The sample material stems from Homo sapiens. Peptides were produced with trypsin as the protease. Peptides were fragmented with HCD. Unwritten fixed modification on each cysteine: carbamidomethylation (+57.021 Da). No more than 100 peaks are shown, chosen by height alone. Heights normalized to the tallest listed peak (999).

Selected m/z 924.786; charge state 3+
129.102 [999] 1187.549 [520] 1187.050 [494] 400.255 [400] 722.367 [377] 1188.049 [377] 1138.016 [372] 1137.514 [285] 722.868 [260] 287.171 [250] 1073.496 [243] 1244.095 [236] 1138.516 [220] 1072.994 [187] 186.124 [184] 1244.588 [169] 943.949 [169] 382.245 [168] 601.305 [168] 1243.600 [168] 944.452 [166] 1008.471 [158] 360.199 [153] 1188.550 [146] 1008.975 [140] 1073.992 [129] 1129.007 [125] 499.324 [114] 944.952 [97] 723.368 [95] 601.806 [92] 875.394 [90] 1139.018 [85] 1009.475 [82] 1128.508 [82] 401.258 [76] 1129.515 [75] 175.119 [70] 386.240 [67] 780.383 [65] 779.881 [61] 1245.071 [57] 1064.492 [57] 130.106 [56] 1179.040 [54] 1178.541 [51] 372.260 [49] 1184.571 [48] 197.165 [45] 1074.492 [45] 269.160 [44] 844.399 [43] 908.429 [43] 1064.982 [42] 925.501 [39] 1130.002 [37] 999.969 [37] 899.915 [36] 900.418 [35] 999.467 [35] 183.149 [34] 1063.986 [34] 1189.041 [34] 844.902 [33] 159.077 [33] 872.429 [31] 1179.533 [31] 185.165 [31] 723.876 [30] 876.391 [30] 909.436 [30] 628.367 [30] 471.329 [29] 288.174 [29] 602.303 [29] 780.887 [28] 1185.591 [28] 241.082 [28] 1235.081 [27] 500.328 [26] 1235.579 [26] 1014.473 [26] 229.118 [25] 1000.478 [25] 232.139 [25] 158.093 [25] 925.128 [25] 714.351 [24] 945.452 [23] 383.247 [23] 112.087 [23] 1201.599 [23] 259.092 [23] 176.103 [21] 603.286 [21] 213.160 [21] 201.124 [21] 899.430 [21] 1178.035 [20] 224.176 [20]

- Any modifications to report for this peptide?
  The answer is no.

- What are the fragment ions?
  y1 +R (175.119) | y2 +G (232.139) | y4 +GA (360.199) | y6 +NE (603.286) | y9 +GSQ (875.394) | y12 +GLR (1201.599) | y12 2+ (601.305) | y14 2+ +LE (722.367) | y15 2+ +D (779.881) | y16 2+ +E (844.399) | y17 2+ +Q (908.429) | y18 2+ +A (943.949) | y19 2+ +E (1008.471) | y20 2+ +E (1072.994) | y21 2+ +E (1137.514) | y22 2+ +V (1187.050) | y23 2+ +I (1243.600) | b2 +TG (159.077) | b3 +K (287.171) | b4 +I (400.255) | b5 +V (499.324) | b6 +E (628.367) | y1-NH3 (158.093) | y10-NH3 (1014.473) | y12-NH3 (1184.571) | y17-H2O 2+ (899.430) | y17-NH3 2+ (899.915) | y19-H2O 2+ (999.467) | y20-H2O 2+ (1063.986) | y20-NH3 2+ (1064.492) | y21-H2O 2+ (1128.508) | y21-NH3 2+ (1129.007) | y22-H2O 2+ (1178.035) | y22-NH3 2+ (1178.541) | y23-NH3 2+ (1235.081) | b3-H2O (269.160) | b4-H2O (382.245) | a4 (372.260) | a5 (471.329) | int(IV-CO) (185.165) | int(GK) (186.124) | int(VE-CO) (201.124) | int(IV) (213.160) | int(VE) (229.118) | int(EE-H2O) (241.082) | int(EE) (259.092) | immonium R-NH3 (112.087) | b3 M+1 (288.174) | b4-H2O M+1 (383.247) | b4 M+1 (401.258) | b5 M+1 (500.328) | y12 2+ M+1 (601.806) | y12 2+ M+2 (602.303) | y14 2+ M+1 (722.868) | y14 2+ M+2 (723.368) | y15 2+ M+1 (780.383) | y15 2+ M+2 (780.887) | y16 2+ M+1 (844.902) | y9 M+1 (876.391) | y17-NH3 2+ M+1 (900.418) | y18 2+ M+1 (944.452) | y18 2+ M+2 (944.952) | y18 2+ M+3 (945.452) | y19-H2O 2+ M+1 (999.969) | y19-H2O 2+ M+2 (1000.478) | y19 2+ M+1 (1008.975) | y19 2+ M+2 (1009.475) | y20 2+ M+1 (1073.496) | y20 2+ M+2 (1073.992) | y20 2+ M+3 (1074.492) | y21-NH3 2+ M+1 (1129.515) | y21 2+ M+1 (1138.016) | y21 2+ M+2 (1138.516) | y21 2+ M+3 (1139.018) | y22-NH3 2+ M+1 (1179.040) | y22-NH3 2+ M+2 (1179.533) | y22 2+ M+1 (1187.549) | y22 2+ M+2 (1188.049) | y22 2+ M+3 (1188.550) | y23-NH3 2+ M+1 (1235.579) | y23 2+ M+1 (1244.095) | y23 2+ M+2 (1244.588)

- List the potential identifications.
  TGKIVEEEAQEDLEGLRGSQNEGAGR
Confidence: 99%

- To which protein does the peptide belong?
  Apolipoprotein B receptor (APOBR, Q0VD83), residues 55 to 80.

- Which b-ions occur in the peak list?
  b2, b3, b4, b5 and b6.

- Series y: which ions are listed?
  y1, y2, y4, y6, y9, y12, y14, y15, y16, y17, y18, y19, y20, y21, y22 and y23.

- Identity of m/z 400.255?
  That's b4 at m/z 400.255, in other words the first 4 residues (TGKI), charge 1+.